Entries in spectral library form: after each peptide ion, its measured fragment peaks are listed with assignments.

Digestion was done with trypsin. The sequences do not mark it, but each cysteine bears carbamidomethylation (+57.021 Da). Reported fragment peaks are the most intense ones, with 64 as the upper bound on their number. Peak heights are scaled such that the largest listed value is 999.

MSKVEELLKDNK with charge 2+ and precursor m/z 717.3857
104.053 50 [imm. M], 110.071 207, 120.081 105, 129.102 999 [y1-H2O+], 130.086 123 [y1-NH3+], 136.076 293,
143.118 86, 147.113 196 [y1+], 175.119 214, 185.165 83, 200.140 44, 201.087 44,
201.124 97, 215.139 44, 216.134 48, 224.103 97, 240.134 52, 242.113 236,
244.165 221, 261.154 182 [y2+], 272.170 106, 326.181 43, 341.181 169, 349.183 46,
359.193 101, 386.203 90, 402.281 95, 414.200 101, 446.241 127 [b4+], 458.226 113,
487.250 142 [y4-NH3+], 497.234 163, 503.247 45, 504.281 44 [y4+], 515.246 297, 529.297 144,
587.294 89, 600.337 222 [y5-NH3+], 608.352 86 [y10++], 610.321 147, 610.785 80, 616.332 48,
617.355 111 [y5+], 628.331 222, 653.336 45, 685.838 166, 687.368 46, 689.386 44,
695.332 46, 698.870 50, 699.366 208, 700.360 47, 708.360 134, 754.393 347,
774.399 111, 861.434 257, 933.459 92, 960.499 322, 988.536 145 [y8+], 1032.526 109,
1073.582 178, 1087.594 116 [y9+], 1131.630 45, 1173.627 90 [b10+]
Estimated confidence: 99%